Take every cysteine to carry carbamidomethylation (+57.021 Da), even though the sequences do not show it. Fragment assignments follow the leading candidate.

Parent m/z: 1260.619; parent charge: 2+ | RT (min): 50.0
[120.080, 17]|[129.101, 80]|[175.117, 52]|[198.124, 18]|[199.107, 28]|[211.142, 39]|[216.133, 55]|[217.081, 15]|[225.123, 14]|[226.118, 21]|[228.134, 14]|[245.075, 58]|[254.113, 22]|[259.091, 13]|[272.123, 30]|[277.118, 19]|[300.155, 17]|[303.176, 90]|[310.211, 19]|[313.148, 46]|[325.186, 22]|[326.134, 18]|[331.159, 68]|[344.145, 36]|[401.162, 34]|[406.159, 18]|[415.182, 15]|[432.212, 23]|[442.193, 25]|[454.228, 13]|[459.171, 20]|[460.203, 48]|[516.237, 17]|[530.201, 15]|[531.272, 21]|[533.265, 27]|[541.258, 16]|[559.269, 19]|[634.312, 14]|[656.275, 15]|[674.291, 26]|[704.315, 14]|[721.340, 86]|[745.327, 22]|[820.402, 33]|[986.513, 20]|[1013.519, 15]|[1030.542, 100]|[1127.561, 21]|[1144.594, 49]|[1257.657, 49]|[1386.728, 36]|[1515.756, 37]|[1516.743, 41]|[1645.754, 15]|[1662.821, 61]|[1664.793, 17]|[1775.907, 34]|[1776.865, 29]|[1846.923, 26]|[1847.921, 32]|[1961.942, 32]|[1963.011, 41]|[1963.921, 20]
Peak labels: 175.117 -> y1 +R | 303.176 -> y2 +Q | 432.212 -> y3 +E | 533.265 -> y4 +T | 634.312 -> y5 +T | 721.340 -> y6 +S | 820.402 -> y7 +V | 1030.542 -> y9 +PL | 1144.594 -> y10 +N | 1257.657 -> y11 +L | 1386.728 -> y12 +E | 1515.756 -> y13 +E | 1662.821 -> y14 +F | 1775.907 -> y15 +L | 1846.923 -> y16 +A | 1961.942 -> y17 +D | 216.133 -> b2 +SK | 331.159 -> b3 +D | 460.203 -> b4 +E | 559.269 -> b5 +V | 674.291 -> b6 +D | 745.327 -> b7 +A | 415.182 -> y3-NH3 | 516.237 -> y4-NH3 | 704.315 -> y6-NH3 | 1013.519 -> y9-NH3 | 1127.561 -> y10-NH3 | 198.124 -> b2-H2O | 199.107 -> b2-NH3 | 313.148 -> b3-H2O | 442.193 -> b4-H2O | 541.258 -> b5-H2O | 656.275 -> b6-H2O | 531.272 -> a5 | 211.142 -> int. PL | 217.081 -> int. DE-CO | 228.134 -> int. LN | 245.075 -> int. DE | 259.091 -> int. EE | 277.118 -> int. FE | 300.155 -> int. DAL | 310.211 -> int. PLV | 325.186 -> int. LNP | 326.134 -> int. DEV-H2O | 344.145 -> int. DEV | 406.159 -> int. FEE | 454.228 -> int. ELNP | 459.171 -> int. DEVD | 120.080 -> F immonium | 1847.921 -> y16+i
Sequences that fit:
#1 SKDEVDALFEELNPLVSTTEQR (almost certain, 99%)
Modified residues: none
Formula: C108H174N28O41
Share of listed intensity explained: 80%
Bond coverage: 19 of 21
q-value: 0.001
Source protein: Myoglobin (CSKR_112293, Q8T6J8)
Residues: 5-26
Order not fixed by the main ion series: S1-K2, P14-L15

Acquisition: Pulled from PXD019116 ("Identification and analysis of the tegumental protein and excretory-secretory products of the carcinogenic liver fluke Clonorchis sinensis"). The study's record names Rattus norvegicus and Clonorchis sinensis. Proteome characterisation of adult Clonorchis sinensis liver flukes, a carcinogenic parasite, to find excretory-secretory products, tegument proteins and outer surface proteins. Three fractions were each analysed once: 6-h culture supernatant, sequentially extracted tegument, and surface-biotinylated proteins purified by streptavidin. The sample: time: adult stage. Proteins were subjected to digestion with trypsin. Data were collected on LTQ Orbitrap Elite.